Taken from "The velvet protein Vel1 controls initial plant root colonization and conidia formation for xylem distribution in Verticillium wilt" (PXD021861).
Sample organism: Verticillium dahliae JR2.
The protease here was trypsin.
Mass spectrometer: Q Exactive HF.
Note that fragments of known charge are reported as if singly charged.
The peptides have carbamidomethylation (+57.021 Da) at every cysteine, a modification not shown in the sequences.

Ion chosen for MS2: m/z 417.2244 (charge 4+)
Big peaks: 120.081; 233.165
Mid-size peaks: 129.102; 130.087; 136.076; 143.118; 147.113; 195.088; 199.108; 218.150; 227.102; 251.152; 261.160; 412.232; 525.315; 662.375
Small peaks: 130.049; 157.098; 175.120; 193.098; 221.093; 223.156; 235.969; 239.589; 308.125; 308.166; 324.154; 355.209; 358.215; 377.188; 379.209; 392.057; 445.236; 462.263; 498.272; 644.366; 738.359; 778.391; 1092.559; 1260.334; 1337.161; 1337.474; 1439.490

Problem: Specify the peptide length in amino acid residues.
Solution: 15 residues long.

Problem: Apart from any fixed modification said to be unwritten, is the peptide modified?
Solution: No, none.

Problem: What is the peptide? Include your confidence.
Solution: FLPEPSGYLHIGHAK
How sure: 99%
Not ruled out: n/a

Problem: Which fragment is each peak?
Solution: 120.081 immonium F; 129.102 y1-H2O; 130.087 y1-NH3; 136.076 immonium Y; 147.113 y1; 193.098 int GY-CO; 195.088 int GH; 199.108 int PE-CO; 218.150 y2; 221.093 int GY; 223.156 int LH-CO; 227.102 int PE; 233.165 a2; 251.152 int LH; 261.160 b2; 308.125 int SGY; 324.154 int PEP; 355.209 y3; 358.215 b3; 379.209 int IGHA; 412.232 y4; 498.272 y9++; 525.315 y5; 662.375 y6

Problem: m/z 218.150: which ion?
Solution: That peak, m/z 218.150, is y2: the last 2 residues (AK), charge 1+.

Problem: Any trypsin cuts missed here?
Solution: No missed cleavages.